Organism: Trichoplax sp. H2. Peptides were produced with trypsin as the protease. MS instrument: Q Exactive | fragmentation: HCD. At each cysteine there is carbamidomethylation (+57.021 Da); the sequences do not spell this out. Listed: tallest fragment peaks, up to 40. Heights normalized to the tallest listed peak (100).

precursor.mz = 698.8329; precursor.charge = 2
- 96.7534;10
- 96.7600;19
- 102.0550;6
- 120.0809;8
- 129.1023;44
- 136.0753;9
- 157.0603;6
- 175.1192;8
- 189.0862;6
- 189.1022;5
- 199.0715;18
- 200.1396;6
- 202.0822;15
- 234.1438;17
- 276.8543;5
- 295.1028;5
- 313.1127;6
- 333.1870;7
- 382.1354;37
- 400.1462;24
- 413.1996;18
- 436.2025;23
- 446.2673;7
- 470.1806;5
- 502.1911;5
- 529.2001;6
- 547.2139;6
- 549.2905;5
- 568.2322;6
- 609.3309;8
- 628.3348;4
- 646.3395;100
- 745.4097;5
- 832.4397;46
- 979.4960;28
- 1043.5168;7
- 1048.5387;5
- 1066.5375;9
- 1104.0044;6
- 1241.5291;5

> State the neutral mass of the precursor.
The neutral mass is 1395.651 Da, from (m/z − 1.00728) × 2.

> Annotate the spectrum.
| m/z | ion |
|---|---|
| 234.1438 | y2 +SK |
| 436.2025 | y4 +SD |
| 549.2905 | y5 +L |
| 646.3395 | y6 +P |
| 745.4097 | y7 +V |
| 832.4397 | y8 +S |
| 979.4960 | y9 +F |
| 1066.5375 | y10 +S |
| 129.1023 | y1-H2O |
| 628.3348 | y6-H2O |
| 1048.5387 | y10-H2O |
| 199.0715 | b2-H2O |
| 313.1127 | b3-H2O |
| 400.1462 | b4-H2O |
| 547.2139 | b5-H2O |
| 102.0550 | a1 |
| 189.0862 | a2 |
| 202.0822 | SN internal |
| 413.1996 | PLSD internal |
| 120.0809 | immonium F |

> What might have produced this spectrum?
- ESNSFSVPLSDSK	very high, 99%